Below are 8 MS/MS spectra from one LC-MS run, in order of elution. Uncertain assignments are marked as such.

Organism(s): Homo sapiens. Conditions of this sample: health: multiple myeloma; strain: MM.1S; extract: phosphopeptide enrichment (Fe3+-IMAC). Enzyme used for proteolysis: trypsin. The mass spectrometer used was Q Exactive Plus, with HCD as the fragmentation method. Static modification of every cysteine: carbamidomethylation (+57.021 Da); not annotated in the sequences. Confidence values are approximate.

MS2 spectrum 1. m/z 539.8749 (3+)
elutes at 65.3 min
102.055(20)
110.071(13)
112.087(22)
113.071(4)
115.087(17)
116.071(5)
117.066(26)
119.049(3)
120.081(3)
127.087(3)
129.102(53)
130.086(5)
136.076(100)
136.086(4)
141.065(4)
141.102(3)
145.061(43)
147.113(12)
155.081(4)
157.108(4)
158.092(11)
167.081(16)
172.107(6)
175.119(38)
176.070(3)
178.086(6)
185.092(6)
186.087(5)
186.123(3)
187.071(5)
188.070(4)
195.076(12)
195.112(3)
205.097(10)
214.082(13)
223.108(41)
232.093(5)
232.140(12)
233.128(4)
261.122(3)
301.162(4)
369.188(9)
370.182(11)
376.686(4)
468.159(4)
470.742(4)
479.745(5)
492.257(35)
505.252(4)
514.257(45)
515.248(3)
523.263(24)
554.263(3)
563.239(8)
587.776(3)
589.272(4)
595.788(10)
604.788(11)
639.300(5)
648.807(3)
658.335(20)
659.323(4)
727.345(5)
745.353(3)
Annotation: 175.12 -> y1 +R; 232.14 -> y2 +G; 492.26 -> y4 +PY; 145.06 -> b2 +SG; 157.11 -> y1-H2O; 158.09 -> y1-NH3; 658.34 -> y6-H3PO4; 745.35 -> y7-H3PO4; 479.75 -> y9-H3PO4^2; 523.26 -> y10-H3PO4^2; 563.24 -> y10-H2O^2; 604.79 -> y11-H3PO4^2; 214.08 -> b3-H3PO4; 117.07 -> a2; 167.08 -> internal SP-H2O; 185.09 -> internal SP; 233.13 -> internal PY-CO; 261.12 -> internal PY; 301.16 -> internal SGR; 112.09 -> imm. R-NH3; 136.08 -> imm. Y
Proposed peptide: SGS[+79.9663]YSGRSPS[+79.9663]PYGR 0.55; or SGSY[+79.9663]SGRSPS[+79.9663]PYGR 0.15; or S[+79.9663]GSYSGRSPS[+79.9663]PYGR 0.10; or SGS[+79.9663]YSGRS[+79.9663]PSPYGR 0.05
The site of the modification is ambiguous.
Species: Homo sapiens | Measured neutral mass: 1616.603 Da

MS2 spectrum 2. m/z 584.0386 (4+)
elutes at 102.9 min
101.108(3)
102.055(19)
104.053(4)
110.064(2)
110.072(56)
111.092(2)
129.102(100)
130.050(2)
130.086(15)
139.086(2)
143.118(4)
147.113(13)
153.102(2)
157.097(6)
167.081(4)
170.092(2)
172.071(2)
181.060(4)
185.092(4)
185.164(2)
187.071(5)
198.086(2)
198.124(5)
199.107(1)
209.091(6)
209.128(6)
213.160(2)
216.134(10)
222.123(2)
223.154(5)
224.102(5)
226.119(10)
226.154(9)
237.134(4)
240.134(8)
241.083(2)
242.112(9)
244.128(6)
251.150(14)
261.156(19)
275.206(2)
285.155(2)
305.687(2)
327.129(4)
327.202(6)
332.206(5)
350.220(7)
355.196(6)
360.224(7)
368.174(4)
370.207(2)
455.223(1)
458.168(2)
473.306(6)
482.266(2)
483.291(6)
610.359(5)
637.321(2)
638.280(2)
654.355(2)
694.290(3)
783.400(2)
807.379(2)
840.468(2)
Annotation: 147.11 -> y1 +K; 261.16 -> y2 +N; 360.22 -> y3 +V; 473.31 -> y4 +L; 610.36 -> y5 +H; 305.69 -> y5^2; 840.47 -> y7 +MV; 226.15 -> b2 +KP; 157.10 -> b3^2 +S; 370.21 -> b4 +G; 483.29 -> b5 +L; 654.36 -> b7 +NG; 783.40 -> b8 +E; 129.10 -> y1-H2O; 130.09 -> y1-NH3; 244.13 -> y2-NH3; 209.13 -> b2-NH3; 101.11 -> a1; 224.10 -> internal PSG-H2O; 242.11 -> internal PSG; 285.16 -> internal GLN; 327.20 -> internal LVN; 350.22 -> internal VHL; 355.20 -> internal PSGL; 368.17 -> internal MVH; 102.06 -> imm. E; 104.05 -> imm. M; 110.07 -> imm. H
Proposed peptide: KPSGLNGEAS[+79.9663]KSQEMVHLVNK 0.50; or KPSGLNGEASKS[+79.9663]QEMVHLVNK 0.45
The site of the modification is ambiguous.
Species: Homo sapiens | Measured neutral mass: 2332.125 Da

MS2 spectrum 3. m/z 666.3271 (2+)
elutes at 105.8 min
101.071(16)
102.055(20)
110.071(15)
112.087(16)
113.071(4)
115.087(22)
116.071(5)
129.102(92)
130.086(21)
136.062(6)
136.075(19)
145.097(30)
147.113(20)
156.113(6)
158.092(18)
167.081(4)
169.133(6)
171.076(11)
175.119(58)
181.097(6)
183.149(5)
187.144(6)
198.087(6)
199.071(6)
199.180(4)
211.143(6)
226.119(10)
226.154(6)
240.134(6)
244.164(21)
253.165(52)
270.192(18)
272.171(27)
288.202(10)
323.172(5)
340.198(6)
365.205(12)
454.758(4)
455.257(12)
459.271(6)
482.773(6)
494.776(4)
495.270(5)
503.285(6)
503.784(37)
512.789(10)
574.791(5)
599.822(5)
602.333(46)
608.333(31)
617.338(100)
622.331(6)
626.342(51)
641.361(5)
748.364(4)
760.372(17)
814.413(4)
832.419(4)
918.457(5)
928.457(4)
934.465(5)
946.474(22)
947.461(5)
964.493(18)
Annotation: 175.12 -> y1 +R; 288.20 -> y2 +I; 459.27 -> y4 +GN; 622.33 -> y5 +Y; 270.19 -> b2 +LR; 272.17 -> b5^2 +SVS; 158.09 -> y1-NH3; 964.49 -> y9-H3PO4; 253.17 -> b2-NH3; 340.20 -> b3-NH3; 832.42 -> b8-H3PO4; 946.47 -> b9-H3PO4; 617.34 -> prec-H3PO4^2; 112.09 -> imm. R-NH3; 136.08 -> imm. Y
Proposed peptide: LRSVSS[+79.9663]YGNIR 0.55; or LRSVS[+79.9663]SYGNIR 0.35; or LRS[+79.9663]VSSYGNIR 0.10
The site of the modification is ambiguous.
Species: Homo sapiens | Measured neutral mass: 1330.640 Da

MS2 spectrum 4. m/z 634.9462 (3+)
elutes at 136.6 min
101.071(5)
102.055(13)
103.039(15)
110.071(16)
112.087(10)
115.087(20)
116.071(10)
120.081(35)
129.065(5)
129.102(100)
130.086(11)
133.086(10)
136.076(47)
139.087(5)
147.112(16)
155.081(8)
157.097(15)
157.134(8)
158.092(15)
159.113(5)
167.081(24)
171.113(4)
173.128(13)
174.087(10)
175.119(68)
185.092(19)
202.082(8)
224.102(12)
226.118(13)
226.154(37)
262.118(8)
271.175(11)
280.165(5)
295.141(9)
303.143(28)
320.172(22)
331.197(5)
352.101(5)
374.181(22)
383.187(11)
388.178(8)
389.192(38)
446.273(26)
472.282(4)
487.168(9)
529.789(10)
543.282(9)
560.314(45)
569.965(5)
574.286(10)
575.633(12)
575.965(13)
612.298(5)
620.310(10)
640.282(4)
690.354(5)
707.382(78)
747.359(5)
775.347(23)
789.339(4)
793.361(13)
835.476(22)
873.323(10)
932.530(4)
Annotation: 175.12 -> y1 +R; 446.27 -> y4 +SAI; 560.31 -> y5 +N; 707.38 -> y6 +F; 835.48 -> y7 +K; 932.53 -> y8 +P; 320.17 -> b2 +YR; 487.17 -> b3 +S[+79.9663]; 158.09 -> y1-NH3; 271.18 -> y2-NH3; 543.28 -> y5-NH3; 690.35 -> y6-NH3; 529.79 -> y10-H3PO4^2; 303.14 -> b2-NH3; 389.19 -> b3-H3PO4; 873.32 -> b7-H3PO4; 155.08 -> internal GP; 174.09 -> internal NS-CO; 202.08 -> internal NS; 226.15 -> internal PK; 262.12 -> internal FN; 112.09 -> imm. R-NH3; 120.08 -> imm. F; 136.08 -> imm. Y
Proposed peptide: YRS[+79.9663]PYS[+79.9663]GPKFNSAIR 0.95
Cleavages seen: 8 of 14 | Species: Homo sapiens | Measured neutral mass: 1901.817 Da | Order taken from the database: Y1-R2, P4-G7, S12-I14

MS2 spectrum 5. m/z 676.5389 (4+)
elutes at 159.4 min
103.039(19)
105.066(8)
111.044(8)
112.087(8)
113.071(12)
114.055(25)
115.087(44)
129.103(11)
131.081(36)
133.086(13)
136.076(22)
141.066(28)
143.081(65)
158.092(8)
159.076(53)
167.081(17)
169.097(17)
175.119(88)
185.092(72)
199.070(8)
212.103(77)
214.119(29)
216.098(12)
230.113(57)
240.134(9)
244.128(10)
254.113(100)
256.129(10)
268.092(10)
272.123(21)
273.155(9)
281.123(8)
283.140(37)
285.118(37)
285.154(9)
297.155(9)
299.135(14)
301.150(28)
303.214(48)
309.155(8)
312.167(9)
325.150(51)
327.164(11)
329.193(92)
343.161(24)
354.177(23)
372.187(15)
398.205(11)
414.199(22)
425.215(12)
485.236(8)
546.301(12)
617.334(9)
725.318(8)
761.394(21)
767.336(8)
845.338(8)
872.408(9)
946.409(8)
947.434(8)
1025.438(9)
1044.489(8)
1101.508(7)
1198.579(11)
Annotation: 175.12 -> y1 +R; 303.21 -> y2 +K; 546.30 -> y5 +GGE; 617.33 -> y6 +A; 761.39 -> y8 +GS; 1198.58 -> y13; 143.08 -> b2 +AA; 230.11 -> b3 +S; 301.15 -> b4 +A; 372.19 -> b5 +A; 158.09 -> y1-NH3; 212.10 -> b3-H2O; 283.14 -> b4-H2O; 354.18 -> b5-H2O; 425.22 -> b6-H2O; 115.09 -> a2; 273.16 -> a4; 214.12 -> internal AAA; 216.10 -> internal ASG; 285.15 -> internal AAAA; 309.16 -> internal PGPG; 112.09 -> imm. R-NH3
Proposed peptide: AASAAAASAAAAS[+79.9663]AASGS[+79.9663]PGPGEGSAGGEKR 0.20; or AASAAAAS[+79.9663]AAAASAASGS[+79.9663]PGPGEGSAGGEKR 0.20; or AASAAAASAAAASAAS[+79.9663]GS[+79.9663]PGPGEGSAGGEKR 0.15; or AASAAAAS[+79.9663]AAAASAAS[+79.9663]GSPGPGEGSAGGEKR 0.10
The site of the modification is ambiguous.
Measured neutral mass: 2702.126 Da

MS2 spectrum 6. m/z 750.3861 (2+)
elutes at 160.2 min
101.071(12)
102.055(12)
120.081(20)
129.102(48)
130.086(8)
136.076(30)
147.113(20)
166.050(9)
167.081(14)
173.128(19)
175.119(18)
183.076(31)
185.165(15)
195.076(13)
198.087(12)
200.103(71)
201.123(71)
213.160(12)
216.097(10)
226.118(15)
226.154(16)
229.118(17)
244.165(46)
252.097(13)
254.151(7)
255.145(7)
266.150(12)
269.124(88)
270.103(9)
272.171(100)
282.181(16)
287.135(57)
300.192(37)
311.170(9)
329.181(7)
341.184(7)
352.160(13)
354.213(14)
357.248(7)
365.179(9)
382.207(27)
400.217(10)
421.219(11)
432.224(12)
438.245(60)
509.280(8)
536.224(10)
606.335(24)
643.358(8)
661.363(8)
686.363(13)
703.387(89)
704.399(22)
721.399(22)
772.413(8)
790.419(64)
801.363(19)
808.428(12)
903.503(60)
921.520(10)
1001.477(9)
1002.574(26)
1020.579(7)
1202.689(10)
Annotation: 175.12 -> y1 +R; 272.17 -> y2 +P; 536.22 -> y4 +PS[+79.9663]; 801.36 -> y7 +PPA; 1001.48 -> y9 +IS; 200.10 -> b2 +AQ; 287.14 -> b3 +S; 400.22 -> b4 +L; 255.15 -> y2-NH3; 438.25 -> y4-H3PO4; 509.28 -> y5-H3PO4; 606.34 -> y6-H3PO4; 703.39 -> y7-H3PO4; 790.42 -> y8-H3PO4; 903.50 -> y9-H3PO4; 1002.57 -> y10-H3PO4; 1202.69 -> y12-H3PO4; 183.08 -> b2-NH3; 269.12 -> b3-H2O; 382.21 -> b4-H2O; 173.13 -> internal SL-CO; 185.17 -> internal LV-CO; 198.09 -> internal QS-H2O; 201.12 -> internal SL; 213.16 -> internal LV; 216.10 -> internal QS; 266.15 -> internal PPA; 282.18 -> internal SLV-H2O; 300.19 -> internal SLV; 311.17 -> internal QSL-H2O; 329.18 -> internal QSL; 101.07 -> imm. Q
Proposed peptide: AQSLVISPPAPS[+79.9663]PR 0.99
Cleavages seen: 8 of 13 | Species: Homo sapiens | Measured neutral mass: 1498.758 Da | Order taken from the database: A1-Q2, I6-S7, P8-A10, P11-S12

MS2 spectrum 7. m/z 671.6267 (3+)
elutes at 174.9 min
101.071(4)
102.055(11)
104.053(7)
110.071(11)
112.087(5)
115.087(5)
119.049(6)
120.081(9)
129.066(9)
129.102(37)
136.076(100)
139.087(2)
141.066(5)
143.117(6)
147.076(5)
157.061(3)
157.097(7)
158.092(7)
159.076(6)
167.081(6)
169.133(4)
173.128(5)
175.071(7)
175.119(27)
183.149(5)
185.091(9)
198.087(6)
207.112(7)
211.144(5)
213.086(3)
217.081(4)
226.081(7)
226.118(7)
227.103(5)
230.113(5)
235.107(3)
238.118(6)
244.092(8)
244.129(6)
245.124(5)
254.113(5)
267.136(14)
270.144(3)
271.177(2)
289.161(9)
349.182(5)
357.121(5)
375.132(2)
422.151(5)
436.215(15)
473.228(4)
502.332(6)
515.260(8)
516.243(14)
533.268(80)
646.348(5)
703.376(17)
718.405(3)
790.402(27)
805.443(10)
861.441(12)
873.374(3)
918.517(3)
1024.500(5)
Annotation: 175.12 -> y1 +R; 349.18 -> y3 +SS; 436.22 -> y4 +S; 533.27 -> y5 +P; 267.14 -> y5^2; 646.35 -> y6 +I; 703.38 -> y7 +G; 790.40 -> y8 +S; 861.44 -> y9 +A; 1024.50 -> y10 +Y; 175.07 -> b2 +SS; 158.09 -> y1-NH3; 245.12 -> y2-NH3; 515.26 -> y5-H2O; 516.24 -> y5-NH3; 157.06 -> b2-H2O; 244.09 -> b3-H2O; 375.13 -> b4-H2O; 147.08 -> a2; 101.07 -> internal GA-CO; 129.07 -> internal GA; 141.07 -> internal TG-H2O; 157.10 -> internal PS-CO; 159.08 -> internal TG; 167.08 -> internal PS-H2O; 183.15 -> internal IP-CO; 185.09 -> internal PS; 207.11 -> internal AY-CO; 211.14 -> internal IP; 230.11 -> internal TGA; 235.11 -> internal AY; 104.05 -> imm. M; 112.09 -> imm. R-NH3; 136.08 -> imm. Y
Proposed peptide: SSSMSS[+79.9663]LTGAYASGIPSSSR 0.30; or SSS[+79.9663]MSSLTGAYASGIPSSSR 0.25; or SSSMS[+79.9663]SLTGAYASGIPSSSR 0.20; or SSSMSSLT[+79.9663]GAYASGIPSSSR 0.15
The site of the modification is ambiguous.
Species: Homo sapiens | Measured neutral mass: 2011.858 Da

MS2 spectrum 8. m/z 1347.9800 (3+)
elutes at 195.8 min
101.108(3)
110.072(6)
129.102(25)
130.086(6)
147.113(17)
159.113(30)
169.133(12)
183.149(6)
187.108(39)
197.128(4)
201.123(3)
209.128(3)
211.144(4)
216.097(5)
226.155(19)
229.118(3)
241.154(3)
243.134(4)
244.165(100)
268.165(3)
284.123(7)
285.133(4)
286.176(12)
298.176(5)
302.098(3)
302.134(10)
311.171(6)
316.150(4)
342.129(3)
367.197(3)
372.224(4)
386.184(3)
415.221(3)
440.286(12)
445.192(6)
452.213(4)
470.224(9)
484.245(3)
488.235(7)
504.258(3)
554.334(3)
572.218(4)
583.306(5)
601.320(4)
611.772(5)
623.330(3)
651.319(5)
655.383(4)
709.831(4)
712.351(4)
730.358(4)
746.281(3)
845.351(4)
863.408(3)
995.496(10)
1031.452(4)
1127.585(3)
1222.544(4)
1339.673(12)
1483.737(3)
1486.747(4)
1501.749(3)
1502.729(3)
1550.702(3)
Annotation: 147.11 -> y1 +K; 244.17 -> y2 +P; 440.29 -> y4 +PV; 554.33 -> y5 +N; 655.38 -> y6 +T; 1127.59 -> y10; 1339.67 -> y12 +PD; 1486.75 -> y13 +F; 995.50 -> y18^2; 187.11 -> b2 +SV; 286.18 -> b3 +V; 488.24 -> b5 +SD; 601.32 -> b6 +L; 730.36 -> b7 +E; 1031.45 -> b10 +ADD; 1501.75 -> b15; 129.10 -> y1-H2O; 130.09 -> y1-NH3; 226.16 -> y2-H2O; 268.17 -> b3-H2O; 470.22 -> b5-H2O; 583.31 -> b6-H2O; 712.35 -> b7-H2O; 1483.74 -> b15-H2O; 159.11 -> a2; 169.13 -> internal VP-CO; 183.15 -> internal PL-CO; 197.13 -> internal VP; 201.12 -> internal LS; 211.14 -> internal PL; 216.10 -> internal TN; 229.12 -> internal DL; 243.13 -> internal LE; 284.12 -> internal VSD-H2O; 285.13 -> internal HF; 298.18 -> internal PLS; 302.10 -> internal ADD; 302.13 -> internal VSD; 311.17 -> internal NPV; 316.15 -> internal SDL; 342.13 -> internal PDE; 367.20 -> internal PPAT; 372.22 -> internal VKGS; 386.18 -> internal THF; 415.22 -> internal VSDL; 445.19 -> internal SDLE; 504.26 -> internal PPATH; 572.22 -> internal PDETE; 101.11 -> imm. K; 110.07 -> imm. H
Proposed peptide: SVVSDLEADDVKGSVPLSSS[+79.9663]PPATHFPDETEITNPVPK 0.55; or SVVSDLEADDVKGSVPLS[+79.9663]SSPPATHFPDETEITNPVPK 0.15; or SVVSDLEADDVKGSVPLSS[+79.9663]SPPATHFPDETEITNPVPK 0.15
The site of the modification is ambiguous.
Species: Homo sapiens | Measured neutral mass: 4040.918 Da